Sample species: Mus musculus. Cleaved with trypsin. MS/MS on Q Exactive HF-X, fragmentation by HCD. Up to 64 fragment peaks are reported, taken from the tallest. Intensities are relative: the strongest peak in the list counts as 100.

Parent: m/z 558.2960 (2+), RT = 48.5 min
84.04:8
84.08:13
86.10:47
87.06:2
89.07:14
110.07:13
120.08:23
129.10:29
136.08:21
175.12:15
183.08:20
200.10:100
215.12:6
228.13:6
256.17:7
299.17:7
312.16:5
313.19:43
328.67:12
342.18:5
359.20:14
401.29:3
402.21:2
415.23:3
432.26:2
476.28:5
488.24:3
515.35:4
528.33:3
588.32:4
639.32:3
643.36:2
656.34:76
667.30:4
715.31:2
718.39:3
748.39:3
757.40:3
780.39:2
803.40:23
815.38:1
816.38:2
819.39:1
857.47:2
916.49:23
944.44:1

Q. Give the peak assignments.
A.
mz,ion
175.12,y1
359.20,y3
488.24,y4
656.34,y6
328.67,y6^2+
803.40,y7
402.21,y7^2+
916.49,y8
200.10,b2
313.19,b3
342.18,y3-NH3
183.08,b2-NH3
84.04,Imm-E-H2O
86.10,Imm-L/I
120.08,Imm-F

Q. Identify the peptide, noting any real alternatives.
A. AQLFPAEPSR
Estimated probability: 0.99

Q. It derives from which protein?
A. T-box transcription factor TBX3 (Tbx3, P70324), residues 412 to 421.

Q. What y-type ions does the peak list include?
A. y1, y3, y4, y6, y7 and y8.

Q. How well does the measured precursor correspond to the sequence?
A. Calc. m/z 558.2958, error +0.3 ppm.

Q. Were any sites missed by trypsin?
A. Count: 0.